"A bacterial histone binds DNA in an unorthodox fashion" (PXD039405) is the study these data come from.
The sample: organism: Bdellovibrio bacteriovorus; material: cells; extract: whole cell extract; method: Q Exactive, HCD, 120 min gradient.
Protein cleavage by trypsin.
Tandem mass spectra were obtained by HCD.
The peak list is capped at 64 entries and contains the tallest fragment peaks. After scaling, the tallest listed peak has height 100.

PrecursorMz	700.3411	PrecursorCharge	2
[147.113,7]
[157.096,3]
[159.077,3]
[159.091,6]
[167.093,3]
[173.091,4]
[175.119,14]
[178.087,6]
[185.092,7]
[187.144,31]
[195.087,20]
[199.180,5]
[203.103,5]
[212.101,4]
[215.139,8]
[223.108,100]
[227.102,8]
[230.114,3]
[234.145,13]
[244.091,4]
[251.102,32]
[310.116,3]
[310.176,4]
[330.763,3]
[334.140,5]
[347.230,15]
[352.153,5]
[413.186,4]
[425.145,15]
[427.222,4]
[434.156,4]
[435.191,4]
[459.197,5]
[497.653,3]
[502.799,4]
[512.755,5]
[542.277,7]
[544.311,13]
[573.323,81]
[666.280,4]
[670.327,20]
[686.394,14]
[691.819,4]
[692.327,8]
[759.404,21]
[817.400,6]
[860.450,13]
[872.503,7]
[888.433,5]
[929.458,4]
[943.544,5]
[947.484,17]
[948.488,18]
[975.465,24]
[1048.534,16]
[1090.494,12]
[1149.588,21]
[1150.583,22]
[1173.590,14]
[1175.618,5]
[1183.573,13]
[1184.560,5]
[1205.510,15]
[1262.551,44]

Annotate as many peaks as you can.
mz,ion
147.113,y1 +K
234.145,y2 +S
347.230,y3 +L
573.323,y5 +PE
759.404,y6 +W
860.450,y7 +T
947.484,y8 +S
1048.534,y9 +T
1149.588,y10 +T
251.102,b2 +SY
352.153,b3 +T
334.140,b3-H2O
435.191,b4-H2O
223.108,a2
691.819,p-NH3 2+
185.092,internal TT-H2O
203.103,internal TT
227.102,internal PE
427.222,internal PELS
159.091,immonium W
948.488,y8 M+1
1150.583,y10 M+1

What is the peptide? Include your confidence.
1. SYTTSTWPELSK, 99%

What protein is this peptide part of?
Restriction endonuclease type I HsdR N-terminal domain-containing protein (Bd2673, Q6MJU5, Bdellovibrio bacteriovorus), residues 175 to 186.

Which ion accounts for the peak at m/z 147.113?
m/z 147.113 represents y1, namely the last residue (K), charge 1+.

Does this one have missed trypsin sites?
Missed cleavages: none.

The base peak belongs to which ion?
Ion: a2. m/z: 223.108. Corresponds to the first 2 residues (SY), charge 1+, minus CO.